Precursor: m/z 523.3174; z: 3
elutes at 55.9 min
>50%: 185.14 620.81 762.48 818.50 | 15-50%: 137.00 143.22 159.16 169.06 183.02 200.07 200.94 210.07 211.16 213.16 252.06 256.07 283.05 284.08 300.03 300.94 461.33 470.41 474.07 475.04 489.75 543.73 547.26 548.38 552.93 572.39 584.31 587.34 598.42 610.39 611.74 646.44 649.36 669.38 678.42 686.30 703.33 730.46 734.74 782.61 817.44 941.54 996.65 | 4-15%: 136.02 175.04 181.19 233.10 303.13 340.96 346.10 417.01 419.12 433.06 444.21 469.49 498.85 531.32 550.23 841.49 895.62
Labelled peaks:
a2: 185.14
b2: 213.16
y8^2: 498.85
y4-H2O: 531.32
b5 or y9^2: 572.39
y10^2: 620.81
y5: 646.44
y11^2: 678.42
y12^2: 734.74
y6: 782.61
y7: 895.62
y8: 996.65
Best match: VLDPFTIK(+8)PLDR(+10)K(+8) - 99%
Modifications: a heavy SILAC label on K8, a heavy SILAC label on R12 and a heavy SILAC label on K13; Elemental formula: C54[13C]18H120N10[15N]8O19; Calculated monoisotopic mass: 1566.9344 Da; Matched intensity: 27%; Protein's organism: Homo sapiens; Precursor neutral mass: 1566.930 Da; Residues whose order the peaks leave open: P4-F5, P9-K13

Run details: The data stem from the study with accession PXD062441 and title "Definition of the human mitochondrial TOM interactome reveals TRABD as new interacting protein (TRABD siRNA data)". Taxon: Homo sapiens. Conditions of this sample: strain: HEK293 Flp-In T-REx; material: whole cell lysate; medium: SILAC DMEM high glucose with 10% dialyzed FBS; time: 72 h after siRNA transfection; silac mix: TRABD siRNA versus non-targeting siRNA. Protease used: trypsin. The mass spectrometer used was Orbitrap Ascend, with HCD as the fragmentation method. Low-resolution MS/MS; allow 0.5 m/z on fragment masses.